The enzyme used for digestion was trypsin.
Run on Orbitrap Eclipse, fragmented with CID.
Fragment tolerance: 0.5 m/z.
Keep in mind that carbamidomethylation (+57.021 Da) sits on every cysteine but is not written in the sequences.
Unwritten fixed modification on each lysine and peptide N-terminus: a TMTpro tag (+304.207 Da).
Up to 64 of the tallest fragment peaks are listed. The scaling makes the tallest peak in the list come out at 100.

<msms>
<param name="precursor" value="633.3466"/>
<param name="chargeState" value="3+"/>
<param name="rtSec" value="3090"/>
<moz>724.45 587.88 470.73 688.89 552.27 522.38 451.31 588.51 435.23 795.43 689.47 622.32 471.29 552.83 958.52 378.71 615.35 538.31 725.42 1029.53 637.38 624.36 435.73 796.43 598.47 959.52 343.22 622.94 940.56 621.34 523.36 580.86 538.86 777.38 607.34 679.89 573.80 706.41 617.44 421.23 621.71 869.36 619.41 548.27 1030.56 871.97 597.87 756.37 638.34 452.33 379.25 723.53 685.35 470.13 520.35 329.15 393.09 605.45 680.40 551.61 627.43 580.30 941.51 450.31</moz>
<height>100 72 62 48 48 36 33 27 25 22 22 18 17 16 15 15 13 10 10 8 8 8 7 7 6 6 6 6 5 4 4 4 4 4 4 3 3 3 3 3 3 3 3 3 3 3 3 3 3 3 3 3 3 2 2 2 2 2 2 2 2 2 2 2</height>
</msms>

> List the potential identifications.
QDHALAYASDAK - secure, 99%

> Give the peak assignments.
343.22 b3^2, 378.71 b4^2, 435.23 b5^2, 451.31 y1, 452.33 y1+i, 470.73 b6^2, 520.35 a2, 522.38 y2, 523.36 y2+i, 548.27 b2, 552.27 b7^2, 587.88 b8^2, 607.34 y9^2, 619.41 y3-18, 622.32 b9-18^2, 637.38 y3, 638.34 y3+i, 685.35 b3, 688.89 b10^2, 706.41 y4-18, 724.45 y4, 725.42 y4+i, 756.37 b4, 795.43 y5, 796.43 y5+i, 940.56 b6, 941.51 b6+i, 958.52 y6, 959.52 y6+i, 1029.53 y7, 1030.56 y7+i

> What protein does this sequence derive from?
ABC transporter substrate-binding protein (J4032_16205, A0ABY3WPZ5), residues 378 to 389 (shared; other genes: 1).

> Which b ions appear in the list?
b2, b3, b4, b5, b6, b7, b8 and b10.